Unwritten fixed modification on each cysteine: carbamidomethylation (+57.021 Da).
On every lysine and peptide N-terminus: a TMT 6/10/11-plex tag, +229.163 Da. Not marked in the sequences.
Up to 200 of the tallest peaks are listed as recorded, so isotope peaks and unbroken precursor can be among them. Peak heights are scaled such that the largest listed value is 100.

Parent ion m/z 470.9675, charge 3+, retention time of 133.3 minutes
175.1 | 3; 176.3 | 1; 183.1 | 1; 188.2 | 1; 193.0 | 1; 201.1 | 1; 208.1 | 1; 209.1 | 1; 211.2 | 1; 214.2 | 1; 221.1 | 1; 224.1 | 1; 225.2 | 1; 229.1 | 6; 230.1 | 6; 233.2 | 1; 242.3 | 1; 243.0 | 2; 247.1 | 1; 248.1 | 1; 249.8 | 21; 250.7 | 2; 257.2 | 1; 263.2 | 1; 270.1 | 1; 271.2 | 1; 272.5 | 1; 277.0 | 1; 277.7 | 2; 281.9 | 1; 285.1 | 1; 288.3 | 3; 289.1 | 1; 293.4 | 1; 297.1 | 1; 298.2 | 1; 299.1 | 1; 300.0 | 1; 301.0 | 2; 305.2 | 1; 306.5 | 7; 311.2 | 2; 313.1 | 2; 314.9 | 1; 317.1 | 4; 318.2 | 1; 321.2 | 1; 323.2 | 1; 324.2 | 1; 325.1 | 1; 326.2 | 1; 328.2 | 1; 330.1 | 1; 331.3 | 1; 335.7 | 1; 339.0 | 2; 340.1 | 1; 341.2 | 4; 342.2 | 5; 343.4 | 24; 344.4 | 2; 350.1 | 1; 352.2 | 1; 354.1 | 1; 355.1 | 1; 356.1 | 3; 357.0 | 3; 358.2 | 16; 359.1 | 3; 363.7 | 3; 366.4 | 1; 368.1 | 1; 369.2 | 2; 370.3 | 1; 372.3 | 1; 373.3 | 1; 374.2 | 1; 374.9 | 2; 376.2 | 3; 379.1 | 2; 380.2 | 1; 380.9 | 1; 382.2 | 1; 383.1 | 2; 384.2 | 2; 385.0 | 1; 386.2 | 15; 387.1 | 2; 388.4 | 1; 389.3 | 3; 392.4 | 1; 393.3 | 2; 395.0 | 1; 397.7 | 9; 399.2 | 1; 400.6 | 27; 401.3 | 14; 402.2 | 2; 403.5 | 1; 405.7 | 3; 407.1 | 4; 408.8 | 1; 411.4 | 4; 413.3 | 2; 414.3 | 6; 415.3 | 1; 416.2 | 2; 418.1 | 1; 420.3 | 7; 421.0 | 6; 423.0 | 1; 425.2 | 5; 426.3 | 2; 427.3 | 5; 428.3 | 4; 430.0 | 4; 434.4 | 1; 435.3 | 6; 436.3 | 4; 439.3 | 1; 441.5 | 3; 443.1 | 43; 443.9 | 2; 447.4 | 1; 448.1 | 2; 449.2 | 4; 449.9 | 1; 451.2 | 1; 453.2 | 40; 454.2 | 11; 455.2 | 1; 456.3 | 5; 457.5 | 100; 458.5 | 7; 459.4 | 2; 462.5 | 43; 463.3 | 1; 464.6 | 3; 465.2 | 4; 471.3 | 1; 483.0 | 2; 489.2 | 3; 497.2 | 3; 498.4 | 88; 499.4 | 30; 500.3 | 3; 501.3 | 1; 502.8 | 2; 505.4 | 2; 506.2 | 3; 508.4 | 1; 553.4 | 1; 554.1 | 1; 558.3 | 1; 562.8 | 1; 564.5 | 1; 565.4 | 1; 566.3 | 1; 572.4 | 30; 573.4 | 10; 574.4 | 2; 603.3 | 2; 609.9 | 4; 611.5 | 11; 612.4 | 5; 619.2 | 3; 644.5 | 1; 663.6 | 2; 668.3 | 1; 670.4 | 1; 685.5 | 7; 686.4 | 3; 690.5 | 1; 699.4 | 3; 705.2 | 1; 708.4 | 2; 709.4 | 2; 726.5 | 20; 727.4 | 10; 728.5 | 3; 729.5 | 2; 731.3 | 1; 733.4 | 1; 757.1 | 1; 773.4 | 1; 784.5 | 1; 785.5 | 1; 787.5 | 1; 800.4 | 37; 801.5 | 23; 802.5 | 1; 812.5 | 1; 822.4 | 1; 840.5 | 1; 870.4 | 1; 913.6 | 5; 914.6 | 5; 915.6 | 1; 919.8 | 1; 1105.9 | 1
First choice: LASALDLPLLR (99%)
Monoisotopic mass: 1409.8809 Da; Matched intensity: 48%; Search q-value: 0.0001; Protein match: WASH complex subunit 5 (WASHC5, Q12768); Location: 589-599; Protein's organism: Homo sapiens; Order not fixed by the main ion series: L1-A2, S3-A4
Peaks accounted for:
| m/z | ion |
|---|---|
| 175.1 | y1 |
| 288.3 | y2 |
| 401.3 | y3 |
| 498.4 | y4 |
| 249.8 | y4²⁺ |
| 611.5 | y5 |
| 726.5 | y6 |
| 414.3 | b2 |
| 572.4 | b4 |
| 685.5 | b5 |
| 800.4 | b6 |
| 400.6 | b6²⁺ |
| 913.6 | b7 |
| 457.5 | b7²⁺ |
| 386.2 | a2 |
| 343.4 | b5²⁺ or b1 |
| 402.2 | y3+i |
| 415.3 | b2+i |
| 573.4 | b4+i |
| 612.4 | y5+i |
| 686.4 | b5+i |
| 727.4 | y6+i |
| 801.5 | b6+i |

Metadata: The sample under study is from Homo sapiens. The digest was prepared with trypsin. Instrument: Orbitrap Fusion Lumos; fragmentation: CID. Fragment masses are of low resolution, good to about 0.5 m/z.